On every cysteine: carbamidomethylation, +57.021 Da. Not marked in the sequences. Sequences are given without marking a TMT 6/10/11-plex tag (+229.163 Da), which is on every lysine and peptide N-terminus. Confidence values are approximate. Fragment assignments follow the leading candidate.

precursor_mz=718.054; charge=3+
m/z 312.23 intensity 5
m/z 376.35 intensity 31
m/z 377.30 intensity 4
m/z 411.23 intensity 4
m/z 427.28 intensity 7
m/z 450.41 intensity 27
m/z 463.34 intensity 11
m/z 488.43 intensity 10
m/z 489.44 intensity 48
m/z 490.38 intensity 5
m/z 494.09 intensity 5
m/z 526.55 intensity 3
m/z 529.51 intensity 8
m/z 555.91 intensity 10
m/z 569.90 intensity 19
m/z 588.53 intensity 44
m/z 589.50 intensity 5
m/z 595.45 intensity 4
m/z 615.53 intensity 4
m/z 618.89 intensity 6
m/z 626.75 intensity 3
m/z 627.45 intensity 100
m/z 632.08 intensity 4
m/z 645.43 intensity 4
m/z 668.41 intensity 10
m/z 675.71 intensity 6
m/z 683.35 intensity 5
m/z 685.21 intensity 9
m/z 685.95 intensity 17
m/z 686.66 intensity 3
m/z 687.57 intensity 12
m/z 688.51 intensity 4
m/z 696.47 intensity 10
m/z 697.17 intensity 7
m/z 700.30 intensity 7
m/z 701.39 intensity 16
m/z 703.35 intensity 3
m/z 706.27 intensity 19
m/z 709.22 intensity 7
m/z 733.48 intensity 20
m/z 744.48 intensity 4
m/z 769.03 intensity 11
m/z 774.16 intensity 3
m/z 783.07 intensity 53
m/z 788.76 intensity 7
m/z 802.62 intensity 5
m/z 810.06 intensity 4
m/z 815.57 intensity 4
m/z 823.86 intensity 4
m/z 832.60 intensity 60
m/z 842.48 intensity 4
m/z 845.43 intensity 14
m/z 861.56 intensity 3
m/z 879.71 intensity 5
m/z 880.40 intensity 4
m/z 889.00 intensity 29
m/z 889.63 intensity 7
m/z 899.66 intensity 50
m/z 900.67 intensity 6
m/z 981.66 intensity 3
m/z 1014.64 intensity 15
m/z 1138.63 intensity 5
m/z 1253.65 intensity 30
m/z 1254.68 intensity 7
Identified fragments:
376.35 → y1
377.30 → y1 M+1
450.41 → y6 2+
488.43 → b6 2+
489.44 → y2
490.38 → y2 M+1
569.90 → b7 2+
588.53 → y3
615.53 → b3
627.45 → b8 2+
687.57 → y4
688.51 → y4 M+1
696.47 → b4-H2O
733.48 → b10 2+
783.07 → b11 2+
802.62 → y5
832.60 → b12 2+
861.56 → b5
889.00 → b13 2+
899.66 → y6
900.67 → y6 M+1
1014.64 → y7
1138.63 → b7
1253.65 → b8
1254.68 → b8 M+1
Proposed peptides: {"HFTVM(+15.99)NYDPDVVLK": "almost certain, 99%"}
Modifications: oxidation on M5 | Formula: C93[13C]8H156N20[15N]2O27S | Theoretical neutral mass: 2151.1440 Da | Matched intensity: 70% | Backbone bonds with an ion: 10 of 13 | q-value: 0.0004 | Source protein: Tubulin--tyrosine ligase-like protein 12 (TTLL12, Q14166) | Taxon: Homo sapiens

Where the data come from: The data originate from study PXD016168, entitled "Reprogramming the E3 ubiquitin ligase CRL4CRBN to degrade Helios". The sample comes from Homo sapiens. The digestion used trypsin. Run on Orbitrap Fusion Lumos, fragmented with CID. Low-resolution MS/MS; allow 0.5 m/z on fragment masses.